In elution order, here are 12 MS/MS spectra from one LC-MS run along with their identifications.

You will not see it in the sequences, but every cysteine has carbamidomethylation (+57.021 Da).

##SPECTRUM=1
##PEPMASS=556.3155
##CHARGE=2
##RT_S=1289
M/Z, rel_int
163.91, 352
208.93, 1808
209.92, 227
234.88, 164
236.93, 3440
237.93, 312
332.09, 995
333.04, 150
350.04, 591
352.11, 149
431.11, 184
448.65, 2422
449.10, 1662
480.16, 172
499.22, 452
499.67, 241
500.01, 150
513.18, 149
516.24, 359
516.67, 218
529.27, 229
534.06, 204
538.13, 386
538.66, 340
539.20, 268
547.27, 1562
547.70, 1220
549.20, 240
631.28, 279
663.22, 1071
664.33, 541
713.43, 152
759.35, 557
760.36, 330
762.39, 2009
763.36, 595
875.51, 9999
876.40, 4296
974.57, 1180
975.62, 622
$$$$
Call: HVLVNTTATR
Confidence: 99%
Other contenders: n/a
Formula: C47H82N16O15; Monoisotopic mass: 1110.6146 Da; Error: +1.7 ppm; Neutral mass: 1110.616 Da; Residues whose order the peaks leave open: T6-R10
Matched peaks:
- 208.93: a2
- 236.93: b2
- 332.09: b3-H2O or y6^2
- 350.04: b3
- 449.10: b4
- 547.27: p-H2O^2
- 549.20: y5
- 663.22: y6
- 762.39: y7
- 763.36: y7 isotope
- 875.51: y8
- 876.40: y8 isotope
- 974.57: y9
- 975.62: y9 isotope

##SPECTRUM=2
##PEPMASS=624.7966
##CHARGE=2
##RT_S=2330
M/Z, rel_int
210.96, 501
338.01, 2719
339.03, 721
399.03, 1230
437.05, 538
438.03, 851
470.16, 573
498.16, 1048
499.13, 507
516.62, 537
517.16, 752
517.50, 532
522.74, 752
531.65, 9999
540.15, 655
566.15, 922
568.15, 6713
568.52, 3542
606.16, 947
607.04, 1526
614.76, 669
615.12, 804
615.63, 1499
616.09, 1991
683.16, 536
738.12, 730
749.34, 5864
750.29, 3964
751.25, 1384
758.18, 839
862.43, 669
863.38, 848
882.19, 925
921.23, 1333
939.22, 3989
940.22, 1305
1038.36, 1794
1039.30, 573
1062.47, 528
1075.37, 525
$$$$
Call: LPVGGSGDEFDR
Confidence: 99%
Other contenders: n/a
Formula: C53H81N15O20; Monoisotopic mass: 1247.5782 Da; Error: +0.3 ppm; Neutral mass: 1247.579 Da; Residues whose order the peaks leave open: G5-S6, F10-R12
Matched peaks:
- 210.96: b2
- 437.05: y3
- 470.16: y9^2
- 540.15: a7
- 566.15: y4
- 568.15: b7
- 568.52: y11^2
- 615.63: p-H2O^2
- 683.16: b8
- 738.12: y6
- 882.19: y8
- 921.23: y9-H2O
- 939.22: y9
- 940.22: y9 isotope
- 1038.36: y10
- 1039.30: y10 isotope

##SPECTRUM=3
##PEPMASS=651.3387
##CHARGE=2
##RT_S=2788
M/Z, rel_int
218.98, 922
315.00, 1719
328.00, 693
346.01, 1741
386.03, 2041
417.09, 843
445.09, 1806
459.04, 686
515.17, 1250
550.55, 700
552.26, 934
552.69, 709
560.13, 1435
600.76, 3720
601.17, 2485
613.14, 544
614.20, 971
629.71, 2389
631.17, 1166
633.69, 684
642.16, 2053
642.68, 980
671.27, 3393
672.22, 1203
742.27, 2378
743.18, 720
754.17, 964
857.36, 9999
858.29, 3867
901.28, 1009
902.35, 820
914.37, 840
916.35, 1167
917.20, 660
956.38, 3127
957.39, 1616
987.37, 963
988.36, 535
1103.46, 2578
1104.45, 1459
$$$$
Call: TPFVDAGVEAPAK
Confidence: 99%
Other contenders: n/a
Formula: C59H92N14O19; Monoisotopic mass: 1300.6663 Da; Error: -2.7 ppm; Neutral mass: 1300.663 Da; Residues whose order the peaks leave open: P11-K13
Matched peaks:
- 315.00: y3
- 328.00: b3-H2O
- 346.01: b3
- 386.03: y4
- 417.09: a4
- 445.09: b4
- 515.17: y5
- 552.26: y11^2
- 560.13: b5
- 600.76: y12^2
- 613.14: b6-H2O
- 614.20: y6
- 631.17: b6
- 642.16: p-H2O^2
- 671.27: y7
- 672.22: y7 isotope
- 742.27: y8
- 743.18: y8 isotope
- 857.36: y9
- 858.29: y9 isotope
- 916.35: b9
- 917.20: b9 isotope
- 956.38: y10
- 957.39: y10 isotope
- 987.37: b10
- 988.36: b10 isotope
- 1103.46: y11
- 1104.45: y11 isotope

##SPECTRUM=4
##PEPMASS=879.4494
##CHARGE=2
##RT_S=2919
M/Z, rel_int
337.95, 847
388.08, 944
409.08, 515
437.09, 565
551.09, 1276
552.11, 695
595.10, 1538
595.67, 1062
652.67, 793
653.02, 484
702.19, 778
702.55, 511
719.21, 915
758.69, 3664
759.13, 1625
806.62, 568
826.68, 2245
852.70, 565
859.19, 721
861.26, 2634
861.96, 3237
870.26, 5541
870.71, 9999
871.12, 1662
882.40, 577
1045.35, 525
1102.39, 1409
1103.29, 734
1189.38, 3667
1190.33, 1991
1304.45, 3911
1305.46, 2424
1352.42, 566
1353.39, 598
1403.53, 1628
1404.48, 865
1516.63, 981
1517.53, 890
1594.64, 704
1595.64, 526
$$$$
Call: QILVDSGYYSEDKLK
Confidence: 99%
Other contenders: n/a
Formula: C79H124N18O27; Monoisotopic mass: 1756.8883 Da; Error: -2.3 ppm; Neutral mass: 1756.884 Da; Residues whose order the peaks leave open: Q1-I2, S10-D12, K13-K15
Matched peaks:
- 337.95: b3-NH3
- 388.08: y3
- 437.09: b4-NH3
- 551.09: b5-H2O
- 595.10: y10^2
- 652.67: y11^2
- 702.55: y12^2
- 719.21: y6
- 758.69: y13^2
- 859.19: b8-NH3
- 870.71: p-H2O^2
- 882.40: y7
- 1045.35: y8
- 1102.39: y9
- 1103.29: y9 isotope
- 1189.38: y10
- 1190.33: y10 isotope
- 1304.45: y11
- 1305.46: y11 isotope
- 1352.42: b12-H2O
- 1353.39: b12-NH3
- 1403.53: y12
- 1404.48: y12 isotope
- 1516.63: y13
- 1517.53: y13 isotope
- 1594.64: b14-NH3
- 1595.64: b14-NH3 isotope

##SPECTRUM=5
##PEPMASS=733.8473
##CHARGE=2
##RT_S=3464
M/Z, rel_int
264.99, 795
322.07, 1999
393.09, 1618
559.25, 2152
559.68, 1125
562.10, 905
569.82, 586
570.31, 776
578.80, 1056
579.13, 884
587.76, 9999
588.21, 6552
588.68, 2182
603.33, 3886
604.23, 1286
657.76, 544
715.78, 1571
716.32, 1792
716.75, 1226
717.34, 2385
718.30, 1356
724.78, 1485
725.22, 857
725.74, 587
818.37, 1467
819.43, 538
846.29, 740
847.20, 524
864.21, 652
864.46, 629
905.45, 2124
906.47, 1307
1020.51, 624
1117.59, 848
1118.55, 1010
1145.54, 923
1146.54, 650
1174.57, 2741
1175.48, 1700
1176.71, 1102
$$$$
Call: YEGPDSTNPLAFR
Confidence: 99%
Other contenders: n/a
Formula: C65H95N17O22; Monoisotopic mass: 1465.6838 Da; Error: -2.5 ppm; Neutral mass: 1465.680 Da; Residues whose order the peaks leave open: Y1-E2, P9-L10, F12-R13
Matched peaks:
- 264.99: a2
- 322.07: a3 or y2
- 393.09: y3
- 559.25: y10^2
- 562.10: b5
- 578.80: y11-H2O^2
- 587.76: y11^2
- 603.33: y5
- 604.23: y5 isotope
- 717.34: y6
- 718.30: y6 isotope
- 724.78: p-H2O^2
- 818.37: y7
- 819.43: y7 isotope
- 846.29: b8-H2O
- 864.21: b8
- 905.45: y8
- 906.47: y8 isotope
- 1020.51: y9
- 1117.59: y10
- 1145.54: b11
- 1146.54: b11 isotope
- 1174.57: y11
- 1175.48: y11 isotope

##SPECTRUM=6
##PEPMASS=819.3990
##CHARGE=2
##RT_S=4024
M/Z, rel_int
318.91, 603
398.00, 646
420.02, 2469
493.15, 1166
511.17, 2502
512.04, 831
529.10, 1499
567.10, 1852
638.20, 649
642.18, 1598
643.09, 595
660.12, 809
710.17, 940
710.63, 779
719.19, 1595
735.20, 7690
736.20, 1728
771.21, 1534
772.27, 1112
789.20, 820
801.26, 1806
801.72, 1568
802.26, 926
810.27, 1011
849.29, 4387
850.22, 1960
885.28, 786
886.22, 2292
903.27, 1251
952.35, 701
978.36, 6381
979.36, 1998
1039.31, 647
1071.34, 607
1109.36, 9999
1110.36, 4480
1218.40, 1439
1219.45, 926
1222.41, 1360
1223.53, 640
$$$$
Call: SLNTLMENPAFTGSR
Confidence: 99%
Other contenders: n/a
Formula: C69H112N20O24S; Monoisotopic mass: 1636.7879 Da; Error: -2.7 ppm; Neutral mass: 1636.783 Da; Residues whose order the peaks leave open: S1-L2, N3-T4, G13-R15
Matched peaks:
- 318.91: y3
- 398.00: b4-H2O
- 420.02: y4
- 511.17: b5-H2O
- 529.10: b5
- 567.10: y5
- 638.20: y6
- 642.18: b6-H2O
- 660.12: b6
- 710.17: y13-H2O^2
- 719.19: y13^2
- 735.20: y7
- 736.20: y7 isotope
- 771.21: b7-H2O
- 789.20: b7
- 810.27: p-H2O^2
- 849.29: y8
- 850.22: y8 isotope
- 885.28: b8-H2O
- 886.22: b8-NH3
- 903.27: b8
- 978.36: y9
- 979.36: y9 isotope
- 1071.34: b10
- 1109.36: y10
- 1110.36: y10 isotope
- 1218.40: b11
- 1219.45: b11 isotope
- 1222.41: y11
- 1223.53: y11 isotope

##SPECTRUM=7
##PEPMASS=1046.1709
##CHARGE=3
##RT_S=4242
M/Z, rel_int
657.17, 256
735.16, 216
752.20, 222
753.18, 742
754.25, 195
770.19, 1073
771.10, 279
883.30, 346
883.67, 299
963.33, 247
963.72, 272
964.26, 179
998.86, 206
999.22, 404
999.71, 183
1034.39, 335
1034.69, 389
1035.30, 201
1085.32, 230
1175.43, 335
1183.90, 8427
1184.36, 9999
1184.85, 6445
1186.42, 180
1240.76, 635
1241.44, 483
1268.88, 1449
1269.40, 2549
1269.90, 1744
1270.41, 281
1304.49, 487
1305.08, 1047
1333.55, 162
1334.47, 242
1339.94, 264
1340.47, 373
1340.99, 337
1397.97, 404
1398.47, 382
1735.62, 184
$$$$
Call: DNIDAAGLPTTAACPAYAYRPEADSTVVAR
Confidence: 90%
Other contenders: n/a
Formula: C134H210N38O47S; Monoisotopic mass: 3135.4931 Da; Error: -0.7 ppm; Neutral mass: 3135.491 Da; Residues whose order the peaks leave open: D1-I3, P9-T10, A16-R30
Matched peaks:
- 657.17: b7
- 735.16: b15^2
- 770.19: b8 or b16^2
- 883.30: y16^2
- 963.72: y17^2
- 999.22: y18^2
- 1034.69: y19^2
- 1085.32: y20^2
- 1184.36: y22^2
- 1240.76: y23^2
- 1269.40: y24^2
- 1305.08: y25^2
- 1340.47: y26^2
- 1397.97: y27^2

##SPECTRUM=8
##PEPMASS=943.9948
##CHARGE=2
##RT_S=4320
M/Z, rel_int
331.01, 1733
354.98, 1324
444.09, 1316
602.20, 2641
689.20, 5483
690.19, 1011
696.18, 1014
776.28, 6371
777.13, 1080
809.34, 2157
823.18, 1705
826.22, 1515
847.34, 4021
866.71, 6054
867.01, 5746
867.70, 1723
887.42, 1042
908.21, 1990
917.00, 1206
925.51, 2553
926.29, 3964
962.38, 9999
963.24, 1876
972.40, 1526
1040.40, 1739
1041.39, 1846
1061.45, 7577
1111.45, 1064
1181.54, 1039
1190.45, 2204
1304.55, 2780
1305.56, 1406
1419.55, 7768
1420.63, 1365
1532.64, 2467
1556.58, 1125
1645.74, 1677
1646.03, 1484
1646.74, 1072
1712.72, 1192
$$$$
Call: LQLIDNEVDASSGTIGVR
Confidence: 99%
Other contenders: n/a
Formula: C79H135N23O30; Monoisotopic mass: 1885.9745 Da; Error: +0.3 ppm; Neutral mass: 1885.975 Da; Residues whose order the peaks leave open: G13-T14, G16-V17
Matched peaks:
- 331.01: y3
- 354.98: b3
- 444.09: y4
- 602.20: y6
- 689.20: y7
- 690.19: y7 isotope
- 776.28: y8
- 777.13: y8 isotope
- 809.34: b7-NH3
- 823.18: y16^2
- 826.22: b7
- 847.34: y9
- 887.42: y17^2
- 908.21: b8-NH3
- 925.51: b8
- 962.38: y10
- 963.24: y10 isotope
- 1040.40: b9
- 1061.45: y11
- 1111.45: b10
- 1181.54: b11-NH3
- 1190.45: y12
- 1304.55: y13
- 1305.56: y13 isotope
- 1419.55: y14
- 1420.63: y14 isotope
- 1532.64: y15
- 1556.58: b15
- 1645.74: y16
- 1712.72: b17

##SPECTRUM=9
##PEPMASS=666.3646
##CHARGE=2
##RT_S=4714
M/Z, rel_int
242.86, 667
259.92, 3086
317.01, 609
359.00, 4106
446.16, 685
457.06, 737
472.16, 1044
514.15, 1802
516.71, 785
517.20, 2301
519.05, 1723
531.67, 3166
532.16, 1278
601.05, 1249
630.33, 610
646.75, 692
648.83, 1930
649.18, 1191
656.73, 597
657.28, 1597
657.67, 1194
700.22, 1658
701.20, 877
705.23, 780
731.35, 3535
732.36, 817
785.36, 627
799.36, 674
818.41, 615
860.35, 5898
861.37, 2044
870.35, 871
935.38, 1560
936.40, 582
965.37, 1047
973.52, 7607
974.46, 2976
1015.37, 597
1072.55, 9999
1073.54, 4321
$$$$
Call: MQVIETLAEGLK
Confidence: 99%
Other contenders: n/a
Formula: C58H102N14O19S; Monoisotopic mass: 1330.7166 Da; Error: -1.5 ppm; Neutral mass: 1330.715 Da; Residues whose order the peaks leave open: M1-Q2, G10-K12
Matched peaks:
- 242.86: b2-NH3
- 259.92: b2 or y2
- 317.01: y3
- 359.00: b3
- 446.16: y4
- 472.16: b4
- 517.20: y5
- 601.05: b5 or y11^2
- 630.33: y6
- 657.28: p-H2O^2
- 731.35: y7
- 732.36: y7 isotope
- 860.35: y8
- 861.37: y8 isotope
- 973.52: y9
- 974.46: y9 isotope
- 1015.37: b9
- 1072.55: y10
- 1073.54: y10 isotope

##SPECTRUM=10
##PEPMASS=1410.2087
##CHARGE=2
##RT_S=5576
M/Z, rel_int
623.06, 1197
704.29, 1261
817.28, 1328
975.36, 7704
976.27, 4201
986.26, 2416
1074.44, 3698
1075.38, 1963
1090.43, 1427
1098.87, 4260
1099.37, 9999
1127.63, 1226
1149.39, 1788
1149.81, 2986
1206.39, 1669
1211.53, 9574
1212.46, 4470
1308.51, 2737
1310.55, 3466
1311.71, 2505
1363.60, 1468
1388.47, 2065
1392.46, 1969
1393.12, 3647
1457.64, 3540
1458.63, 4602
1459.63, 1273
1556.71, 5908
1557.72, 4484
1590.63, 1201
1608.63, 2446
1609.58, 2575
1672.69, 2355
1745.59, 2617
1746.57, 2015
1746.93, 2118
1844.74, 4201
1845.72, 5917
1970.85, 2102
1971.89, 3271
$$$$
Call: GFGFITPEGGGQDVFVHVSALQSGGSLR
Confidence: 90%
Other contenders: n/a
Formula: C126H191N35O39; Monoisotopic mass: 2818.4038 Da; Error: -0.4 ppm; Neutral mass: 2818.403 Da; Residues whose order the peaks leave open: G1-F2, G3-F4, P7-E8, G9-D13, S19-A20, Q22-R28
Matched peaks:
- 623.06: b6
- 704.29: y7
- 817.28: y8
- 975.36: y10
- 976.27: y10 isotope
- 986.26: y20^2
- 1074.44: y11
- 1075.38: y11 isotope
- 1099.37: y22^2
- 1149.81: y23^2
- 1206.39: y24^2
- 1211.53: y12
- 1212.46: y12 isotope
- 1308.51: y26^2
- 1310.55: y13
- 1311.71: y13 isotope
- 1457.64: y14
- 1556.71: y15
- 1557.72: y15 isotope
- 1590.63: b16-H2O
- 1608.63: b16
- 1609.58: b16 isotope
- 1745.59: b17
- 1746.57: b17 isotope
- 1844.74: b18
- 1845.72: b18 isotope
- 1970.85: y20

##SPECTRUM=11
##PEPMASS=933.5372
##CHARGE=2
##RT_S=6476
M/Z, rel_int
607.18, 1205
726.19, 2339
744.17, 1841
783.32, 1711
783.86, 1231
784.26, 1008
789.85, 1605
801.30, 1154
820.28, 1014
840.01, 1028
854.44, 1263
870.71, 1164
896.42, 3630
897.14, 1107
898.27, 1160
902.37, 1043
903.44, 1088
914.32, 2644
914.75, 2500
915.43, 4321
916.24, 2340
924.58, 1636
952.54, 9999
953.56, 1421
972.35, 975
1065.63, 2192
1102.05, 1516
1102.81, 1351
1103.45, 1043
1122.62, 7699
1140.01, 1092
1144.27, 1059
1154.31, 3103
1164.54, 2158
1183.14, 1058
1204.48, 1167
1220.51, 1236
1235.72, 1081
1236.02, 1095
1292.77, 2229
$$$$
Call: SAEQGTGLGLPIVQAILAK
Confidence: 90%
Other contenders: n/a
Formula: C83H144N22O26; Monoisotopic mass: 1865.0622 Da; Error: -1.3 ppm; Neutral mass: 1865.060 Da; Residues whose order the peaks leave open: S1-A2, E3-T6, P11-K19
Matched peaks:
- 726.19: b8-H2O or y15^2
- 744.17: b8
- 783.32: b9-H2O
- 801.30: b9
- 854.44: y17^2
- 896.42: b10-H2O
- 914.32: b10
- 924.58: p-H2O^2
- 952.54: y9
- 953.56: y9 isotope
- 1065.63: y10
- 1122.62: y11
- 1235.72: y12
- 1292.77: y13

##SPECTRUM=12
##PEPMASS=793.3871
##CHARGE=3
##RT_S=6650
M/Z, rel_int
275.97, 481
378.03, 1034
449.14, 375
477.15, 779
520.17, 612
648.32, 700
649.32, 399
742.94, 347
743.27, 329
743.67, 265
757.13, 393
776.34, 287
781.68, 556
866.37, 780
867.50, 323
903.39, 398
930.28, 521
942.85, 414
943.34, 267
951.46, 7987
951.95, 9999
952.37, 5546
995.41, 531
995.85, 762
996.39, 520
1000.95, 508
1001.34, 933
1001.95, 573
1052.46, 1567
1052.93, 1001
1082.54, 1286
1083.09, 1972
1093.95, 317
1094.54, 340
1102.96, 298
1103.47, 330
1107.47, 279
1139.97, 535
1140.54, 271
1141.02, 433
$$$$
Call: VDYVPIMDHEALEAFQMLTR
Confidence: 99%
Other contenders: n/a
Formula: C106H164N26O32S2; Monoisotopic mass: 2377.1446 Da; Error: -2.2 ppm; Neutral mass: 2377.139 Da; Residues whose order the peaks leave open: P5-E13, A14-F15, M17-L18, T19-R20
Matched peaks:
- 275.97: y2
- 378.03: b3
- 449.14: a4
- 477.15: b4
- 520.17: y4
- 648.32: y5
- 866.37: y7
- 867.50: y7 isotope
- 951.95: y16^2
- 1001.34: y17^2
- 1052.46: b9-H2O or b18^2
- 1082.54: y18^2
- 1139.97: y19^2

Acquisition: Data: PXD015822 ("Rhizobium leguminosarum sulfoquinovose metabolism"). The sample was prepared from Rhizobium cf. leguminosarum. Conditions of this sample: material: whole cell lysate; treatment: sulfoquinovose. Protein digestion was performed with trypsin. The mass spectrometer used was LTQ Orbitrap Elite, with CID as the fragmentation method. MS2 resolution: low (0.5 m/z tolerance).